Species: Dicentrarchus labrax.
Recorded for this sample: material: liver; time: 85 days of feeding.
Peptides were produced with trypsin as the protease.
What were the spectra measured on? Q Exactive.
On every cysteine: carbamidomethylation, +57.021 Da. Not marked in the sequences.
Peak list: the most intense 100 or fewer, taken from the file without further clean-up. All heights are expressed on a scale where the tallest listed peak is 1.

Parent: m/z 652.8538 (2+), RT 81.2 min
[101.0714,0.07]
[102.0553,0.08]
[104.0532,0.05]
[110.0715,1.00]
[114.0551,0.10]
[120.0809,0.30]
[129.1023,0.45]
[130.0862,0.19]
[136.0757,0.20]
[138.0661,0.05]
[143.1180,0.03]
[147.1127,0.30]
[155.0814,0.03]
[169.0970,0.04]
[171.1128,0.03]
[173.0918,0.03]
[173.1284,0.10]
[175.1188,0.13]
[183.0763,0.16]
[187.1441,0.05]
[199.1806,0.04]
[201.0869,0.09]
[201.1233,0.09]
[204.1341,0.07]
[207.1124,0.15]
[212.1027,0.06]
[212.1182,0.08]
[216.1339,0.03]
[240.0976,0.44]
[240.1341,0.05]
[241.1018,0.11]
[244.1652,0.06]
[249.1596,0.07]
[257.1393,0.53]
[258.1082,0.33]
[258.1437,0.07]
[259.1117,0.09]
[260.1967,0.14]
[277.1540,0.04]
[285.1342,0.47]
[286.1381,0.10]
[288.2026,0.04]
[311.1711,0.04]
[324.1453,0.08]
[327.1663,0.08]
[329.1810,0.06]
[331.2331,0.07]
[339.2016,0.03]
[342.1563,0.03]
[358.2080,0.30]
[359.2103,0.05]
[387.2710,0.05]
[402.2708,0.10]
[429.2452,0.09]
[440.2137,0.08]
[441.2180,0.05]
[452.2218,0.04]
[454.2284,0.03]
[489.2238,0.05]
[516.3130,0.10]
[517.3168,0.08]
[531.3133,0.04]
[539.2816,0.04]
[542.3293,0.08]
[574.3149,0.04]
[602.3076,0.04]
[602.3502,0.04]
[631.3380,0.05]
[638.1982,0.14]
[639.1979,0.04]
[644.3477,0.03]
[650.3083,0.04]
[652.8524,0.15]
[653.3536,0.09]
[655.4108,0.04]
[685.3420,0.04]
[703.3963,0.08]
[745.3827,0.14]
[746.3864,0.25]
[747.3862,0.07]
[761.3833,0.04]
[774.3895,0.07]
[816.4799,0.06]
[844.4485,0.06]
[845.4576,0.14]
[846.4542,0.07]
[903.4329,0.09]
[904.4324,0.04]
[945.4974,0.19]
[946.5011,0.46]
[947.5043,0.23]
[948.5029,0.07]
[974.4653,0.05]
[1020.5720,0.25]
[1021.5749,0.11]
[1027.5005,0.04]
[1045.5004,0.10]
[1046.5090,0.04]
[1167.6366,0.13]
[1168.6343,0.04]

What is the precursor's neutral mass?
Result 1303.693 Da; calc: (m/z − 1.00728) × 2.

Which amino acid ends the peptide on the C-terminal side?
Residue: lysine (K).

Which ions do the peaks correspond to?
147.1127 -> y1 +K | 260.1967 -> y2 +L | 331.2331 -> y3 +A | 402.2708 -> y4 +A | 531.3133 -> y5 +E | 602.3502 -> y6 +A | 703.3963 -> y7 +T | 816.4799 -> y8 +L | 1020.5720 -> y10 +GF | 1167.6366 -> y11 +F | 285.1342 -> b2 +HF | 342.1563 -> b3 +G | 489.2238 -> b4 +F | 602.3076 -> b5 +L | 774.3895 -> b7 +TA | 903.4329 -> b8 +E | 452.2218 -> b8^2+ | 974.4653 -> b9 +A | 1045.5004 -> b10 +A | 129.1023 -> y1-H2O | 130.0862 -> y1-NH3 | 324.1453 -> b3-H2O | 685.3420 -> b6-H2O | 1027.5005 -> b10-H2O | 257.1393 -> a2 | 574.3149 -> a5 | 652.8524 -> p^2+ | 155.0814 -> int. TA-H2O | 173.0918 -> int. TA | 183.0763 -> int. AE-H2O | 201.0869 -> int. AE | 102.0553 -> immonium E | 110.0715 -> immonium H | 120.0809 -> immonium F | 258.1437 -> a2 isotope | 286.1381 -> b2 isotope | 653.3536 -> p^2+ isotope | 904.4324 -> b8 isotope | 1021.5749 -> y10 isotope | 1046.5090 -> b10 isotope | 1168.6343 -> y11 isotope

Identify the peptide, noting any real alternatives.
HFGFLTAEAALK - confident

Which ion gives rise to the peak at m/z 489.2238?
The annotation at m/z 489.2238 is b4, which stands for the first 4 residues (HFGF), charge 1+.

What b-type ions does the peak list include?
b2, b3, b4, b5, b7, b8, b9 and b10.

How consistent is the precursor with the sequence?
+0.4 ppm, based on a calculated m/z of 652.8535.

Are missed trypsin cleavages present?
None.